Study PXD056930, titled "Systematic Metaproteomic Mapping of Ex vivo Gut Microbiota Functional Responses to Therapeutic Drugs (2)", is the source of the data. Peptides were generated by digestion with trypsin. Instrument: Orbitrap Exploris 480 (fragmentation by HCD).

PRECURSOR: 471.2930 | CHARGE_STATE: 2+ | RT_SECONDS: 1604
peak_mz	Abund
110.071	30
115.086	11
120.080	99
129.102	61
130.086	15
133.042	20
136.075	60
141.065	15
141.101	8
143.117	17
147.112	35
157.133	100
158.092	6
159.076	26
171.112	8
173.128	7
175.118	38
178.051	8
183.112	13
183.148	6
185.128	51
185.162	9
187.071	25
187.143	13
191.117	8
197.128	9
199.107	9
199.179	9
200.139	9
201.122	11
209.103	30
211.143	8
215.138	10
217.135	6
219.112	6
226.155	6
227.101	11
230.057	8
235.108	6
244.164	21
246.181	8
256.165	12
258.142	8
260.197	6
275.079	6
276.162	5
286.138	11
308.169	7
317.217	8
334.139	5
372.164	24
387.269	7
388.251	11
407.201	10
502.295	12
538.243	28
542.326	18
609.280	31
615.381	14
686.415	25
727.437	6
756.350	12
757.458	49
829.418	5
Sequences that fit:
#1 ALAALNAGLK, 99%
Chemical formula: C42H76N12O12 | Precursor mass error: +0.9 ppm | Intensity explained: 34%
Annotated peaks:
147.112	y1
260.197	y2
317.217	y3
388.251	y4
502.295	y5
615.381	y6
686.415	y7
757.458	y8
185.128	b2
256.165	b3
129.102	y1-H2O
130.086	y1-NH3
157.133	a2